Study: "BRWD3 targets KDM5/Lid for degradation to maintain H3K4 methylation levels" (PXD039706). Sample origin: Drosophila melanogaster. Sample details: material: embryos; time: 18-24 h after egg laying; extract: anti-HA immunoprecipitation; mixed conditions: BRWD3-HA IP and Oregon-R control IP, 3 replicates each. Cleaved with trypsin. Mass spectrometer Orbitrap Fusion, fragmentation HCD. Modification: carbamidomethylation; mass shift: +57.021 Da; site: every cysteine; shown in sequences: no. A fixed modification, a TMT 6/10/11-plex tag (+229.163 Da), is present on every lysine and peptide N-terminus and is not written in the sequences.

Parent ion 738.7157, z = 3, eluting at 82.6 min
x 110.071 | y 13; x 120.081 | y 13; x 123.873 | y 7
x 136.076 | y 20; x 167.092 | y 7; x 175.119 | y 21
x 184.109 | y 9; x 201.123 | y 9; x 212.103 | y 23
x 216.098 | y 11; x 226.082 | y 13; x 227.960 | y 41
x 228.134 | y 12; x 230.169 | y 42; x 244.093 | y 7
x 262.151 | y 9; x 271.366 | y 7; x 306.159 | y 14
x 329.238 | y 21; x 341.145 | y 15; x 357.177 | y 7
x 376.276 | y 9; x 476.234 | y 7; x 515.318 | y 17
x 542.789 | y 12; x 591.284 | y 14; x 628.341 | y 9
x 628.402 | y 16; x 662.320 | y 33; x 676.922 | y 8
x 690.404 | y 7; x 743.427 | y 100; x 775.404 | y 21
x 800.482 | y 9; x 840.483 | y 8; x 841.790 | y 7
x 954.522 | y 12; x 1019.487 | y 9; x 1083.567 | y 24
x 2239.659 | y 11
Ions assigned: 175.12 = y1 | 184.11 = int(PN-CO) | 212.10 = int(PN) | 216.10 = int(NT) | 226.08 = int(NE-H2O) | 228.13 = int(IN) | 230.17 = cleaved tag | 244.09 = int(NE) | 262.15 = y2 | 329.24 = b1 | 341.15 = int(PNE) | 357.18 = int(NEI) | 515.32 = b2 | 591.28 = y5 | 628.40 = b3 | 662.32 = y6 | 743.43 = b4 | 775.40 = y7 | 840.48 = b5 | 954.52 = b6 | 1083.57 = b7
Best match: VWLDPNEINEIANTNSR (99%)
Modified residues: only the fixed ones; Calculated mass: 2213.1279 Da; Precursor mass error: -1.2 ppm; Bond coverage: 12 of 16; From protein: Large ribosomal subunit protein eL19 (RpL19, P36241); Protein positions: 22-38